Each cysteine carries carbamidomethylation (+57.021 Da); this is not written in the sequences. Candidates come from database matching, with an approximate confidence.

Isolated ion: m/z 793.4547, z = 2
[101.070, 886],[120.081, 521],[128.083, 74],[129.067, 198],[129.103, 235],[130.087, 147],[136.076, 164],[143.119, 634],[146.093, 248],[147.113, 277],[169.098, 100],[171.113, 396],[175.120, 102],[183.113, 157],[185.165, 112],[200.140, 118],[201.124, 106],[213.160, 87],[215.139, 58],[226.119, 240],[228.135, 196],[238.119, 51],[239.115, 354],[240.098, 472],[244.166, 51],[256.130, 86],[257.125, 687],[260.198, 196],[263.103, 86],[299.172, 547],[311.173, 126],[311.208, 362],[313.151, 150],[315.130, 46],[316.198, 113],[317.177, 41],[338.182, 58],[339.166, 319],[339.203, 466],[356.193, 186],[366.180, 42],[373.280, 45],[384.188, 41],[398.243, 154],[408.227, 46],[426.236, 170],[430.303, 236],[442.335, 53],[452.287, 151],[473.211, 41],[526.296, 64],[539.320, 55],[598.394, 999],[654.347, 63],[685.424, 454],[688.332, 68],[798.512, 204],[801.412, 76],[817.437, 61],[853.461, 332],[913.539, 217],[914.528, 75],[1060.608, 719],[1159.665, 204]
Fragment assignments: 147.113 y1 +K, 260.198 y2 +I, 373.280 y3 +I, 430.303 y4 +G, 598.394 y6 +PA, 685.424 y7 +S, 798.512 y8 +L, 913.539 y9 +D, 1060.608 y10 +F, 1159.665 y11 +V, 171.113 b2 +AV, 299.172 b3 +Q, 526.296 b5 +QV, 129.103 y1-H2O, 130.087 y1-NH3, 143.119 a2, 129.067 int. AG, 169.098 int. PA, 183.113 int. LS-H2O, 200.140 int. VQ-CO, 201.124 int. LS, 226.119 int. PAG, 228.135 int. VQ, 238.119 int. SPA-H2O, 256.130 int. SPA, 257.125 int. QQ, 263.103 int. FD, 313.151 int. SPAG, 339.203 int. PAGI, 356.193 int. VQQ, 452.287 int. PAGII, 101.070 imm(Q), 120.081 imm(F)
Putative peptide: AVQQVFDLSPAGIIK
Conf.: very strong
Precursor error: +4.6 ppm
Explained intensity: 71%
Cleavages seen: 12 of 14
Protein: S-adenosylmethionine synthase (metK, A0AA87NRU6)
Neutral mass: 1584.895 Da

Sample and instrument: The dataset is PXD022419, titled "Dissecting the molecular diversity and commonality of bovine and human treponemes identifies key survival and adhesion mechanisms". Experimental condition: organism: Treponema sp. T19; material: cell pellet. The protein sample was treated with trypsin for digestion. For these measurements the instrument was Q Exactive.